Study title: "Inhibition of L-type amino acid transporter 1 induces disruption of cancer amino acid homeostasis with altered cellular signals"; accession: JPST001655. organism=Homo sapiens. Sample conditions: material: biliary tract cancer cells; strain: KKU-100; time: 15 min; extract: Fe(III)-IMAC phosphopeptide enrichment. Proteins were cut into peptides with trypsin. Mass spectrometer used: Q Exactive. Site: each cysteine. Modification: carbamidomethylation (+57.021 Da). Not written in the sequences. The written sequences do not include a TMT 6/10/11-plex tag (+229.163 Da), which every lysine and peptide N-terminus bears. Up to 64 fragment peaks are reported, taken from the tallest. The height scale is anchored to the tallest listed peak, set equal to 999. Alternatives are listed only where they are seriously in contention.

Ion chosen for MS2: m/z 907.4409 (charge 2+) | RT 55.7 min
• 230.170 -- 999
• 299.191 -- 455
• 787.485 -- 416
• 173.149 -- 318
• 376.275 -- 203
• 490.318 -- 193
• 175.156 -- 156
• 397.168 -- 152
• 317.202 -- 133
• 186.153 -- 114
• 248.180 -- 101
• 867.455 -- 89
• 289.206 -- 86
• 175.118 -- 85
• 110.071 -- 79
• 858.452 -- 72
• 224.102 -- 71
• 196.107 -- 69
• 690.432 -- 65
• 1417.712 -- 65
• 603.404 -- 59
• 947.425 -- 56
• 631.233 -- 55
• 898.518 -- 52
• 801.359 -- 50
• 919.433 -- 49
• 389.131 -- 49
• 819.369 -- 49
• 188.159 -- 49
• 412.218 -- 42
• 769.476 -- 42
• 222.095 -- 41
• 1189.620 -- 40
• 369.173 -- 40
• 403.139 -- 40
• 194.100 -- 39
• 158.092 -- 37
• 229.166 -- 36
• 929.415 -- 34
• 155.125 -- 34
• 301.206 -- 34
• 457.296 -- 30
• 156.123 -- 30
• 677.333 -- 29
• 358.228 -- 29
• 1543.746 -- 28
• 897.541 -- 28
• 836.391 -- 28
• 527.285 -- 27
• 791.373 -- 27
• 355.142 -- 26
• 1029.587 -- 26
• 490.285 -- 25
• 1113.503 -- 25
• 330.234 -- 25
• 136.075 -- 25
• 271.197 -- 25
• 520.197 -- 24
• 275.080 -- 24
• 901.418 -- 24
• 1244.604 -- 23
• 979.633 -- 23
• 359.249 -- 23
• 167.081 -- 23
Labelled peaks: tag ion 230.170, y1-NH3 359.249, a1 369.173, y1 376.275, internal PMC 389.131, b1 397.168, internal CNQ 403.139, internal PSIN 412.218, y2 490.318, b3-H3PO4 527.285, y3 603.404, internal PMCNQ 631.233, y4 690.432, y5-H2O 769.476, y5 787.485, b5-H3PO4 801.359, precursor-H3PO4(2+) 858.452, y6-H2O 897.541, y6-NH3 898.518, b6-H3PO4 929.415, y7 1029.587, b8-H3PO4 1113.503, y8 1189.620, y10 1417.712
First choice: S[+79.9663]PMCNQPSINK (prob. 99%)
Mods: phosphorylation on S1; Calculated monoisotopic mass: 1812.8669 Da; Precursor mass error: +0.2 ppm; Explained intensity: 51%; Cleavages seen: 8 of 10; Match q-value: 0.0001; From protein: 3',5'-cyclic-AMP phosphodiesterase 4D (PDE4D, Q08499); Protein positions: 255-265; Organism: Homo sapiens